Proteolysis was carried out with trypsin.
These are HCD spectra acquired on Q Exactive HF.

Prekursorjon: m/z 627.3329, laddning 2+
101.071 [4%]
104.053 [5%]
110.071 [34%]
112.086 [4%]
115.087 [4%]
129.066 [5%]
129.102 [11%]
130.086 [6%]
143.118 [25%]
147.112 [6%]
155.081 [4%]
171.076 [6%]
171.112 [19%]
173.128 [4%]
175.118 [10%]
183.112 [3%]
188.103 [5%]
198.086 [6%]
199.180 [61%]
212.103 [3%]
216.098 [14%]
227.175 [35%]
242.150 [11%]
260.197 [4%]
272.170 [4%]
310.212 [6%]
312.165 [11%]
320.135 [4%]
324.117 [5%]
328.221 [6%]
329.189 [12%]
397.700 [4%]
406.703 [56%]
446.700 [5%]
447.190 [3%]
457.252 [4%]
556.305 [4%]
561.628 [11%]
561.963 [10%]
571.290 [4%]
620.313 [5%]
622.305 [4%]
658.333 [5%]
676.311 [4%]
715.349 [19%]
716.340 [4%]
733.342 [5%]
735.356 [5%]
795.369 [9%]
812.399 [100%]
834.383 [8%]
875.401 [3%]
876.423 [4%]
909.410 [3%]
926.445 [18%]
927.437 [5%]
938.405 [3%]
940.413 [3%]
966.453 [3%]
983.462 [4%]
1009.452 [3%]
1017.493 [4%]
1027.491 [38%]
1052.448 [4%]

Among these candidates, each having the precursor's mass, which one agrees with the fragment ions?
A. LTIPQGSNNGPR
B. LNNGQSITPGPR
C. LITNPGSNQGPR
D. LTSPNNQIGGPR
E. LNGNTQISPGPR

C = LITNPGSNQGPR.

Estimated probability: 99%
Peaks accounted for:
| m/z | ion |
|---|---|
| 101.071 | imm Q |
| 112.086 | imm R-NH3 |
| 155.081 | int PG |
| 175.118 | y1 |
| 188.103 | int TN-CO |
| 198.086 | int TN-H2O |
| 199.180 | a2 |
| 212.103 | int NP |
| 216.098 | int TN |
| 227.175 | b2 |
| 272.170 | y2 |
| 310.212 | b3-H2O |
| 312.165 | y3-NH3 |
| 328.221 | b3 |
| 329.189 | y3 |
| 397.700 | y8-H2O++ |
| 406.703 | y8++ |
| 457.252 | y4 |
| 571.290 | y5 |
| 658.333 | y6 |
| 715.349 | y7 |
| 795.369 | y8-NH3 |
| 812.399 | y8 |
| 909.410 | y9-NH3 |
| 926.445 | y9 |
| 1027.491 | y10 |